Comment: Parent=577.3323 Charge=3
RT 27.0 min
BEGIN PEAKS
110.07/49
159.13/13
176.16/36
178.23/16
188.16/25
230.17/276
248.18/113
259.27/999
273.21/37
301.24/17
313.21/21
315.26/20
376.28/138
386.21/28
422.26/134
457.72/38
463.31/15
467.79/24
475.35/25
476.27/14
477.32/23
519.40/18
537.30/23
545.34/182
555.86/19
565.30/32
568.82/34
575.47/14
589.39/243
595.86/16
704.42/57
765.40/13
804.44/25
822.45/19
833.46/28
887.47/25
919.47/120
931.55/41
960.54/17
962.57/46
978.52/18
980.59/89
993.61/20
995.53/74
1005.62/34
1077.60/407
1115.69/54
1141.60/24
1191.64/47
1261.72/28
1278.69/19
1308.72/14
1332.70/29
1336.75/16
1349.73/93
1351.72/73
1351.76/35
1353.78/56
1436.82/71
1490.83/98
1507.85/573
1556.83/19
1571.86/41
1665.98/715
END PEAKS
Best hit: (tmt)-M(ox)YK(tmt)EN(deam)NVK(tmt), fairly high, 90%
Mods: a TMT 6/10/11-plex tag on the N-terminus, oxidation on M1, a TMT 6/10/11-plex tag on K3, deamidation on N5 and a TMT 6/10/11-plex tag on K8 | Mass error: +3.6 ppm | Bonds covered: 7 of 7 | Source protein: Manganese-dependent inorganic pyrophosphatase (ppaC, P37487) | Location: 126-133 | Taxon: Bacillus subtilis | Observed mass: 1728.975 Da | Residues whose order the peaks leave open: none
Assigned peaks: 376.28 is y1, 475.35 is y2, 589.39 is y3, 704.42 is y4, 833.46 is y5, 595.86 is y6²⁺, 1353.78 is y7, 1141.60 is b5, 1336.75 is y7-NH3, 476.27 is b2-CH4SO, 962.57 is b4-CH4SO, 1077.60 is b5-CH4SO, 1191.64 is b6-CH4SO, 230.17 is tag ion

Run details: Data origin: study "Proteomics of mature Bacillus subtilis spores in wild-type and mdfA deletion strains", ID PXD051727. Organism(s): Bacillus subtilis PY79. For digestion, trypsin was used. The instrument in this experiment was Orbitrap Fusion.